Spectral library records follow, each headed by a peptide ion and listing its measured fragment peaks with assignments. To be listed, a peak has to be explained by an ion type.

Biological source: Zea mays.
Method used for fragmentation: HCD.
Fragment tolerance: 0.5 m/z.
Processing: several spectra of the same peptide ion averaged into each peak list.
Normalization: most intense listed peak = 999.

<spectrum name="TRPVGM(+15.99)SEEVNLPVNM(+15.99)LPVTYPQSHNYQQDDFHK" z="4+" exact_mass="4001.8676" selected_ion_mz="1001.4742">
<msms>
  <peak mz="256.06" intensity="165" ion="b5++"/>
  <peak mz="431.29" intensity="95" ion="y3+"/>
  <peak mz="502.41" intensity="200" ion="b9++"/>
  <peak mz="608.85" intensity="205" ion="b11++"/>
  <peak mz="665.44" intensity="212" ion="b12++"/>
  <peak mz="822.62" intensity="203" ion="y13++"/>
  <peak mz="892.41" intensity="259" ion="y22+++"/>
  <peak mz="950.55" intensity="87" ion="b17++"/>
  <peak mz="954.47" intensity="232" ion="y15++"/>
  <peak mz="1052.63" intensity="999" ion="y17++"/>
  <peak mz="1109.17" intensity="145" ion="y18++"/>
  <peak mz="1194.37" intensity="151" ion="y9+"/>
  <peak mz="1216.50" intensity="129" ion="b11+"/>
  <peak mz="1239.70" intensity="110" ion="y20++"/>
  <peak mz="1301.56" intensity="105" ion="y33+++ or a12+"/>
  <peak mz="1329.58" intensity="332" ion="b12+"/>
  <peak mz="1330.50" intensity="118" ion="b12+ 13C"/>
  <peak mz="1337.83" intensity="350" ion="y22++"/>
</msms>
</spectrum>
Estimated probability: 99%